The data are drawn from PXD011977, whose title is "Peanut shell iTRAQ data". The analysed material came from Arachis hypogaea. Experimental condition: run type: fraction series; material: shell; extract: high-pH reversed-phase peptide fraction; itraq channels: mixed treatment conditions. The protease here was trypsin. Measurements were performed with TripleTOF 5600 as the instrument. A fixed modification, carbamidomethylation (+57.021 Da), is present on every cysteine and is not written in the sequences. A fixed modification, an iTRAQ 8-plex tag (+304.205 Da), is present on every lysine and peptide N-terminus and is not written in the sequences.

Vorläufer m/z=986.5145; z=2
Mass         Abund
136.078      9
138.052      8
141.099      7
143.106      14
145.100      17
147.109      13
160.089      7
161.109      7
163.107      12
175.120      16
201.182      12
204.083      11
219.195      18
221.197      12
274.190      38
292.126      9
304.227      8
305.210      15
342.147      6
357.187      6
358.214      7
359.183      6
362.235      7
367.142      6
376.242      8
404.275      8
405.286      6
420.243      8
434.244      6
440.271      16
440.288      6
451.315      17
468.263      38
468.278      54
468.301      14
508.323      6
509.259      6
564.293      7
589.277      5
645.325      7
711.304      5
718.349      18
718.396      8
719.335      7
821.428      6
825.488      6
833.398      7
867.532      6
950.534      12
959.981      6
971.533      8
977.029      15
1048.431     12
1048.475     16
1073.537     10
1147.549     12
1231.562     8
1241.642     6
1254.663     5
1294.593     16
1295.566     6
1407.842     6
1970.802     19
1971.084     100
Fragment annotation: y1 +R at 175.120 | y2 +V at 274.190 | y7 at 718.349 | y10 +SQD at 1048.475 | y11 +V at 1147.549 | y12 +F at 1294.593 | b1 +Y at 468.278 | b4 +PLF at 825.488 | b8 at 1254.663 | a1 at 440.288 | int. PLF at 358.214 | imm(Y) at 136.078
Hits: {"YPLFVSQDGSNADVR": "confident, 99%"}
Modifications: only the fixed ones
Elemental formula: C80[13C]7H134N23[15N]O28
Monoisotopic mass: 1971.0005 Da
Error: +7.1 ppm
Explained intensity: 25%
Bond coverage: 7 of 14
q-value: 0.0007
Precursor neutral mass: 1971.014 Da
Order taken from the database: P2-L3, S6-D8, G9-D13